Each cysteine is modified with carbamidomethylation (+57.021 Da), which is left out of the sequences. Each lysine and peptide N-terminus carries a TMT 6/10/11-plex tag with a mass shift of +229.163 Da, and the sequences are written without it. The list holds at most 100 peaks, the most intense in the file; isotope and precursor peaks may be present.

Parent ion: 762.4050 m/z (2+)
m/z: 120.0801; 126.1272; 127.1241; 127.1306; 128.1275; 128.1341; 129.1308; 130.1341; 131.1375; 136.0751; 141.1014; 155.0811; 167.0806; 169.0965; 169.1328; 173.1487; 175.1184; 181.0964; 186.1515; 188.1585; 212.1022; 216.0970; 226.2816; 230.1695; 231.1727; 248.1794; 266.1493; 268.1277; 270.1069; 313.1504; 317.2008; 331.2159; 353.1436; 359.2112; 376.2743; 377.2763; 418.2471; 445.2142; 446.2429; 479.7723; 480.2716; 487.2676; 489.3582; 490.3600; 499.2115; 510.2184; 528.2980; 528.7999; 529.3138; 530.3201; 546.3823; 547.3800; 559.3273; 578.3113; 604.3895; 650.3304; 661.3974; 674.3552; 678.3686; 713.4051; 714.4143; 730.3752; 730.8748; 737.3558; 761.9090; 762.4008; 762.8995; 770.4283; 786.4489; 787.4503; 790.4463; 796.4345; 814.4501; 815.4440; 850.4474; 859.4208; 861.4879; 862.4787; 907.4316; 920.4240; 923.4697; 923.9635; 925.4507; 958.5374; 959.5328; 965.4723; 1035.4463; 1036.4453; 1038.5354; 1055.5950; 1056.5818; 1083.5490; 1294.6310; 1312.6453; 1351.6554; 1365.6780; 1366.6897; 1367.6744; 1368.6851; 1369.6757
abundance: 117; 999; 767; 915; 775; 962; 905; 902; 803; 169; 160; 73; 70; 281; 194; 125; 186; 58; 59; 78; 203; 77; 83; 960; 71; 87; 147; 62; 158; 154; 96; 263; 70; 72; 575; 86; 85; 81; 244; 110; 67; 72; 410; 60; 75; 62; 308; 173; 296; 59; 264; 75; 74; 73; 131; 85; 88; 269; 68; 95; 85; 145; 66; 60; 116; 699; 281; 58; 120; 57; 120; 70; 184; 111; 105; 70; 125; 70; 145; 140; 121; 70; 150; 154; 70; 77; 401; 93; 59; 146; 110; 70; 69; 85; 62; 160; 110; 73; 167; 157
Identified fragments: 126.1272 (reporter), 127.1241 (reporter), 127.1306 (reporter), 128.1275 (reporter), 128.1341 (reporter), 129.1308 (reporter), 130.1341 (reporter), 131.1375 (reporter), 230.1695 (whole tag), 231.1727 (whole tag 13C), 317.2008 (b1), 376.2743 (y1), 377.2763 (y1 13C), 418.2471 (a2), 446.2429 (b2), 489.3582 (y2), 490.3600 (y2 13C), 559.3273 (b3), 604.3895 (y3), 674.3552 (b4), 762.4008 (prec^2), 762.8995 (prec^2 13C), 850.4474 (y5), 920.4240 (b6), 965.4723 (y6), 1035.4463 (b7), 1036.4453 (b7 13C)
ID: SEIDMN(deam)DIK
How sure: firm
Modified residues: deamidation on N6 | Theoretical neutral mass: 1522.7955 Da | Intensity explained: 58% | Bond coverage: 7 of 8 | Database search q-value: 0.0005 | From protein: Annexin A1 (ANXA1, P04083) | Residues: 304-312 | Organism: Homo sapiens

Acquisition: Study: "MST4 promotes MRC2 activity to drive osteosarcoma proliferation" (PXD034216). The sample was sourced from Homo sapiens. The digesting enzyme was trypsin. Fragmentation was carried out by HCD, with Orbitrap Fusion as the instrument.